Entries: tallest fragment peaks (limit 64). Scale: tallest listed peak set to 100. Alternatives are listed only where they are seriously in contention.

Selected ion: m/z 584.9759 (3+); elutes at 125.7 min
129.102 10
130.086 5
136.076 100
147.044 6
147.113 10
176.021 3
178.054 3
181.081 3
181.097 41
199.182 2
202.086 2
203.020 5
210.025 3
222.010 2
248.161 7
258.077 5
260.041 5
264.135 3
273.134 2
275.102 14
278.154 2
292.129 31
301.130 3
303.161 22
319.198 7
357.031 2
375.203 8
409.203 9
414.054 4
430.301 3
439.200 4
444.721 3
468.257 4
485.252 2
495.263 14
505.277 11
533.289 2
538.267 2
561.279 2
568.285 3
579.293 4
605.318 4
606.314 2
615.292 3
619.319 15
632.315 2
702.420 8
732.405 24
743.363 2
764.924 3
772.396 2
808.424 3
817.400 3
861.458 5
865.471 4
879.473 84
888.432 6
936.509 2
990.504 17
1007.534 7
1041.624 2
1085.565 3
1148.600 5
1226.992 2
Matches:
1) HVRPDPDAYGSQLGLK | 90%
PTMs: none
Formula: C77H121N23O24
Calculated mass: 1751.8955 Da
Mass error: +5.9 ppm
Share of listed intensity explained: 41%
Backbone bonds with an ion: 8 of 15
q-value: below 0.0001
Residues the ladder does not order: V2-P4, P6-D7, G10-Q12, L13-L15
Peak assignments: 129.102 (y1-H2O), 130.086 (y1-NH3), 136.076 (imm(Y)), 147.113 (y1), 292.129 (int AYG), 303.161 (b5++), 409.203 (b7++), 430.301 (y4), 444.721 (b8++), 468.257 (int VRPD), 579.293 (precursor-NH3+++), 605.318 (b5), 632.315 (y12++), 702.420 (y7), 808.424 (y15++), 817.400 (b7), 865.471 (y8), 888.432 (b8), 936.509 (y9), 1148.600 (y11)

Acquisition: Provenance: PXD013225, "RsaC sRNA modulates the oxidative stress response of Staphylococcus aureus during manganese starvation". Source species: Staphylococcus aureus. Conditions of this sample: material: cytoplasmic proteins; method: label-free nanoLC-MS/MS. The peptides result from digestion with trypsin.